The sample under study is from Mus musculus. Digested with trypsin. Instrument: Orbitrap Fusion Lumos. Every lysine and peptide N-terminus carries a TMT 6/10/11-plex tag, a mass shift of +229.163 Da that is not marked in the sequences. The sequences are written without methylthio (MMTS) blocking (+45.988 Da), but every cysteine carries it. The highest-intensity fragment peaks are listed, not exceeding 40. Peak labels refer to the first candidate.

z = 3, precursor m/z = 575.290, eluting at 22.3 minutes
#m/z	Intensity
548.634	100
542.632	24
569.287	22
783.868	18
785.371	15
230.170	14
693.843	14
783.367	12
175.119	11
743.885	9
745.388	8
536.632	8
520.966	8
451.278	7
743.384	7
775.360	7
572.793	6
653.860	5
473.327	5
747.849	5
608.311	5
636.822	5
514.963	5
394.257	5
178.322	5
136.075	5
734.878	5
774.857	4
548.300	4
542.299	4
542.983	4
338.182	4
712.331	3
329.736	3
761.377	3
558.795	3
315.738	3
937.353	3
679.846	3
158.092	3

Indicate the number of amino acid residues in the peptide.
The peptide is 10 residues long.

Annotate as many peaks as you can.
y1 (175.119) | y2 (338.182) | y7 (937.353) | y9²⁺ (712.331) | b2²⁺ (329.736) | b3²⁺ (394.257) | b4²⁺ (451.278) | b5²⁺ (572.793) | b6²⁺ (608.311) | b7²⁺ (636.822) | b8²⁺ (693.843) | y1-NH3 (158.092) | parent-H3PO4³⁺ (542.632) | parent-H2O³⁺ (569.287) | imm Y (136.075) | tag ion (230.170)

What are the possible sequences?
AKENY[Phospho]AGNYR
Probability: 99%